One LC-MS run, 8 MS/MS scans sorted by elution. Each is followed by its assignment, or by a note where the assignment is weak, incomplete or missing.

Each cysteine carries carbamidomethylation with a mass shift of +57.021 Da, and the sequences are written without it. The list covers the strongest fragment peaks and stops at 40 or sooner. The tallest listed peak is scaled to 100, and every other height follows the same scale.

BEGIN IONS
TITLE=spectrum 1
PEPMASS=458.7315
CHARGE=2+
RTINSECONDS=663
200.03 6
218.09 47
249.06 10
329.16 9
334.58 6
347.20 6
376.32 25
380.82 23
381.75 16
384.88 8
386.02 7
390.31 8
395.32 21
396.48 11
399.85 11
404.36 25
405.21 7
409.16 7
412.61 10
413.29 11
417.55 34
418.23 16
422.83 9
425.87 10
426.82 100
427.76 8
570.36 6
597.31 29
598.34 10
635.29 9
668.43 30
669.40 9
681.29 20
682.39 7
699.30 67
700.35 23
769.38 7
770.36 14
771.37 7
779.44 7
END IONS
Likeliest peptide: M(ox)TAHIEAK
Assignment confidence: fairly high, 90%
Competing matches: -
PTMs: oxidation on M1 | Molecular formula: C38H65N11O13S | Error: +0.0 ppm | Cleavages seen: 6 of 7
Fragment ions: 200.03 [y2-18], 218.09 [y2], 249.06 [b2], 329.16 [y3-18], 334.58 [y6(2+)], 347.20 [y3], 570.36 [b5], 597.31 [y5], 598.34 [y5+i], 668.43 [y6], 669.40 [y6+i], 681.29 [b6-18], 682.39 [b6-18+i], 699.30 [b6], 700.35 [b6+i], 769.38 [y7], 770.36 [b7], 771.37 [b7+i]

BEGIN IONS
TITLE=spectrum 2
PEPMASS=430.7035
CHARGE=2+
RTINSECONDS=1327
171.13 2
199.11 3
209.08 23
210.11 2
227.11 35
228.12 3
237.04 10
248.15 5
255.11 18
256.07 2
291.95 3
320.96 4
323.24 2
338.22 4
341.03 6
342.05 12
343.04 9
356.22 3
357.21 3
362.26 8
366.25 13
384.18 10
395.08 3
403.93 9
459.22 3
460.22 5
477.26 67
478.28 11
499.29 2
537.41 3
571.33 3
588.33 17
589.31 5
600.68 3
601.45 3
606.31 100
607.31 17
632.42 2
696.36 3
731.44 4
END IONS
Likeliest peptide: no reliable match

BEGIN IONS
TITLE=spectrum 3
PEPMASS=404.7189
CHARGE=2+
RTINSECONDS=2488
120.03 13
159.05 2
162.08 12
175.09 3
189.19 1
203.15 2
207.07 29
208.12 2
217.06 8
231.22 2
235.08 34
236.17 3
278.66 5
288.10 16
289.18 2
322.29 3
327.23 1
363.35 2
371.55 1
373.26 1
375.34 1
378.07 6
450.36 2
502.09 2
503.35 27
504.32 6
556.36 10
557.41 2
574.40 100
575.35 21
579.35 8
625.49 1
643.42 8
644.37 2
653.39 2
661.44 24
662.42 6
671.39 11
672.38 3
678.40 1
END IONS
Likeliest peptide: FSATNLR
Assignment confidence: fairly high, 90%
Competing matches: -
PTMs: none | Molecular formula: C35H57N11O11 | Error: -0.8 ppm | Cleavages seen: 4 of 6
Fragment ions: 175.09 [y1], 207.07 [a2], 217.06 [b2-18], 235.08 [b2], 278.66 [y5-18(2+)], 288.10 [b3-18 or y2], 322.29 [y6-18(2+)], 503.35 [y4], 556.36 [y5-18], 574.40 [y5], 575.35 [y5+i], 643.42 [y6-18], 661.44 [y6], 662.42 [y6+i]

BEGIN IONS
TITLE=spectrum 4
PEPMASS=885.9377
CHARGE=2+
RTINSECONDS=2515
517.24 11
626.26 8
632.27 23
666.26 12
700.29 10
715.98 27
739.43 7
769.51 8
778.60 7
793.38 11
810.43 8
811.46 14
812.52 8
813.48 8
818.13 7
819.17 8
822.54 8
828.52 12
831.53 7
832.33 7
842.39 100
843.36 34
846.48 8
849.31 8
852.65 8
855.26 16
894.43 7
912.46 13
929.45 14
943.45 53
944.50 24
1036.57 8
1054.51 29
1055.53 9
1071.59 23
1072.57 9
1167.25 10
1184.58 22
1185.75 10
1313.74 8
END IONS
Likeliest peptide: TNNQEIQTPIDQNQK
Assignment confidence: high, 99%
Competing matches: -
PTMs: none | Molecular formula: C72H119N23O29 | Error: +3.6 ppm | Cleavages seen: 8 of 14
Fragment ions: 517.24 [y4], 632.27 [y5], 700.29 [b6], 769.51 [y13-18(2+)], 778.60 [y13(2+)], 810.43 [b7-18], 842.39 [y7], 843.36 [y7+i], 912.46 [b8-17], 929.45 [b8], 943.45 [y8], 944.50 [y8+i], 1054.51 [y9-17], 1055.53 [y9-17+i], 1071.59 [y9], 1072.57 [y9+i], 1184.58 [y10], 1185.75 [y10+i], 1313.74 [y11]

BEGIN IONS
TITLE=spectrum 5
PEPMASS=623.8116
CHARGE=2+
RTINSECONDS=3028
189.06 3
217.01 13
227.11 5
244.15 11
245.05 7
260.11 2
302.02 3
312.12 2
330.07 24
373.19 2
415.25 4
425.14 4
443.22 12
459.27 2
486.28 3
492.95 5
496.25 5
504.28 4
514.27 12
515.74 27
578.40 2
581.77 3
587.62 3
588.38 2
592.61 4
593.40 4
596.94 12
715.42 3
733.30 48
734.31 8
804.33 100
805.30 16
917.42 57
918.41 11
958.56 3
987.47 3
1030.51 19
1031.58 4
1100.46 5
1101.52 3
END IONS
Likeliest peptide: SEILANDDEIK
Assignment confidence: high, 99%
Competing matches: -
PTMs: none | Molecular formula: C52H87N13O22 | Error: -0.2 ppm | Cleavages seen: 7 of 10
Fragment ions: 189.06 [a2], 217.01 [b2], 260.11 [y2], 312.12 [b3-18], 330.07 [b3], 415.25 [a4], 425.14 [b4-18], 443.22 [b4], 459.27 [y8(2+)], 496.25 [b5-18], 504.28 [y4], 514.27 [b5], 515.74 [y9(2+)], 733.30 [y6], 734.31 [y6+i], 804.33 [y7], 805.30 [y7+i], 917.42 [y8], 918.41 [y8+i], 987.47 [b9], 1030.51 [y9], 1031.58 [y9+i], 1100.46 [b10], 1101.52 [b10+i]

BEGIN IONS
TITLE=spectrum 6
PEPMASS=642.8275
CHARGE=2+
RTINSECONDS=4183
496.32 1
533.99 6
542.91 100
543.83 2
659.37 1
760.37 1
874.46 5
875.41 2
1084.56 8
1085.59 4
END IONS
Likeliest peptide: SLPINTYSFDK
Assignment confidence: high, 98%
Competing matches: -
PTMs: none | Molecular formula: C59H89N13O19 | Error: +0.5 ppm | Cleavages seen: 5 of 10
Fragment ions: 496.32 [y4], 533.99 [y9-18(2+)], 542.91 [y9(2+)], 659.37 [y5], 760.37 [y6], 874.46 [y7], 875.41 [y7+i], 1084.56 [y9], 1085.59 [y9+i]

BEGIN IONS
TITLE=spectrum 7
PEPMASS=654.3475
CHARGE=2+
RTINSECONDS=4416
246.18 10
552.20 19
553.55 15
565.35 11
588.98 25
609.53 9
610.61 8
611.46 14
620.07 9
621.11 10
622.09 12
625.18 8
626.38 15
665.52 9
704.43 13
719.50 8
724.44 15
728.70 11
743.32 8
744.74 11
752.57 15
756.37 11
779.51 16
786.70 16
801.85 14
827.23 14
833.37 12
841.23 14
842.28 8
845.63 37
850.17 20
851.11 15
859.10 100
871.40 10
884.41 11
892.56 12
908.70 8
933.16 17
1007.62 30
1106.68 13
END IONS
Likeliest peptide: SNVDLNLYEIK
Assignment confidence: high, 99%
Competing matches: -
PTMs: none | Molecular formula: C58H94N14O20 | Error: +2.7 ppm | Cleavages seen: 6 of 10
Fragment ions: 626.38 [b6-17], 665.52 [y5], 756.37 [b7], 779.51 [y6], 892.56 [y7], 1007.62 [y8], 1106.68 [y9]

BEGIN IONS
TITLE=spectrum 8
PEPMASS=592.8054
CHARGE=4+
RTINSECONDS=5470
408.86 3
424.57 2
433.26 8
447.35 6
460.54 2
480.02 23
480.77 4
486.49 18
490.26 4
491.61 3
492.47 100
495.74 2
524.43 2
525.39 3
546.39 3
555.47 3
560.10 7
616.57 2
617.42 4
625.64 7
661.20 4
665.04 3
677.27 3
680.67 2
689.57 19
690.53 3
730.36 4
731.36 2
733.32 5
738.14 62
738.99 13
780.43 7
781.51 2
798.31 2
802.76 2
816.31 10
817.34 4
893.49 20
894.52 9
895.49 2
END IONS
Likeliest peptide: no reliable match

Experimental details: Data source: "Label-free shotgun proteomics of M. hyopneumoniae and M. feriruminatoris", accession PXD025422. Species listed for the study: Mesomycoplasma hyopneumoniae 232 and Mycoplasma feriruminatoris. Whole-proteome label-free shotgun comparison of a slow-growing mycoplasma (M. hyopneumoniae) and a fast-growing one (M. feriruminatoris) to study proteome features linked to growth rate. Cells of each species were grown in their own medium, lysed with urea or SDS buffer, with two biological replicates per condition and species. Washed cell pellets lysed in urea or SDS (FASP) buffer, reduced, alkylated, digested with Lys-C then trypsin, C18 desalted; nanoLC C18 120 min gradient on LTQ-Orbitrap Velos Pro, positive DDA top-20 CID. The sample: strain: 232; material: cells; medium: Hayflick medium without glucose with 0.5% sodium pyruvate; time: 48 h growth. The protease here was trypsin. Setup: LTQ Orbitrap Velos, CID. The fragment scans are low resolution (about ±0.5 m/z).